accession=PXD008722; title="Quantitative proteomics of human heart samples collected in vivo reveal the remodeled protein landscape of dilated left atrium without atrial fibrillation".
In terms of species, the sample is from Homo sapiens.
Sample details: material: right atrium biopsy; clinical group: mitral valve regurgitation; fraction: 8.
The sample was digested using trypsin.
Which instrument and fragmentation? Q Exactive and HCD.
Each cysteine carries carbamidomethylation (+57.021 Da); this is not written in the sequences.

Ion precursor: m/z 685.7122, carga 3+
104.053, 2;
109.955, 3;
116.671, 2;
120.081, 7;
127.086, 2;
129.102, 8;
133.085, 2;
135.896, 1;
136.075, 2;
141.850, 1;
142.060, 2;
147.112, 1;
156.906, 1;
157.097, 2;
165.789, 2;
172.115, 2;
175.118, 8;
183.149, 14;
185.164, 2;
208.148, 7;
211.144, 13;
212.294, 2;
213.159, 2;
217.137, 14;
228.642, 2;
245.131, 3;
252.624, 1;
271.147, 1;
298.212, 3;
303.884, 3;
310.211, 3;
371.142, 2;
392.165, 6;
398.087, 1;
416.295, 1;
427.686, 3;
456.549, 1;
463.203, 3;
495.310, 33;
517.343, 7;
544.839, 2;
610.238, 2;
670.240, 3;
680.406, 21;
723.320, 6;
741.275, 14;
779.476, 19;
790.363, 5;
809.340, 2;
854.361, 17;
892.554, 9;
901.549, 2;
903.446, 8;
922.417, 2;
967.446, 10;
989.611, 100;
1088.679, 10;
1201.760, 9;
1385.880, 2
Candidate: MLM(+15.99)MM(+15.99)ALLVPLVYTIKR (50%); MLM(+15.99)M(+15.99)MALLVPLVYTIKR (40%)
Protein match: Cytochrome c1, heme protein, mitochondrial (CYC1, P08574)
Protein positions: 292-308
Organism: Homo sapiens
Peak assignments for the first candidate: immonium M = 104.053; immonium Y = 136.075; y1 = 175.118; int. PL-CO = 183.149; int. LV-CO = 185.164; int. PL = 211.144; int. LV = 213.159; a2 = 217.137; b2 = 245.131; int. ALL = 298.212; int. LVP = 310.211; b3 = 392.165; y3 = 416.295; int. MM(+15.99)AL = 463.203; y8^2 = 495.310; y4 = 517.343; y9^2 = 544.839; b5 = 670.240; y5 = 680.406; b6 = 741.275; y6 = 779.476; b7-CH4SO = 790.363; b7 = 854.361; y7 = 892.554; b8-CH4SO = 903.446; b8 = 967.446; y8 = 989.611; y9 = 1088.679; y10 = 1201.760; y12 = 1385.880